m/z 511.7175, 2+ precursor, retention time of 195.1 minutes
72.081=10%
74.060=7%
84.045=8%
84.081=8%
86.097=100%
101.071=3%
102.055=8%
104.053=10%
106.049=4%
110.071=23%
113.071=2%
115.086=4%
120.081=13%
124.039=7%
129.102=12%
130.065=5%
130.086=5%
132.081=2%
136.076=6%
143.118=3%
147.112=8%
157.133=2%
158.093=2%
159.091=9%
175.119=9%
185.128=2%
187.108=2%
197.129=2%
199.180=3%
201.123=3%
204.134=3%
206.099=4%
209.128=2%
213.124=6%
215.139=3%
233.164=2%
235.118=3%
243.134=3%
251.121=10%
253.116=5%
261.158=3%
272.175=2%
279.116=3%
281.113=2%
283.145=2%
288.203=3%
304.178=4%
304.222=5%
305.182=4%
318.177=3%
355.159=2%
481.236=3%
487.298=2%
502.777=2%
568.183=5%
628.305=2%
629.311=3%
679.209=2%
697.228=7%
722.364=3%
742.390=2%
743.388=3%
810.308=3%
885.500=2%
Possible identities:
1) [Acetyl]-GLLEC[Carboxymethyl]C[Carboxymethyl]AR (confidence 99%)
PTMs: acetylation on the N-terminus, carboxymethylation on C5 and carboxymethylation on C6
Monoisotopic mass: 1021.4209 Da
Precursor error: -0.4 ppm
Explained intensity: 38%
Bonds covered: 4 of 7
Assigned peaks: y1 at 175.119; y4 at 568.183; y5 at 697.228; y6 at 810.308; b2 at 213.124; y1-NH3 at 158.093; y5-H2O at 679.209; a2 at 185.128; immonium E-H2O at 84.045; immonium L/I at 86.097; immonium E at 102.055

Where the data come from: Species listed for the study: Callithrix jacchus and Mus musculus. Recorded for this sample: health: normal; time: adult; extract: postsynaptic density fraction. Protein digestion was performed with trypsin. Acquisition: HCD on Q Exactive HF-X.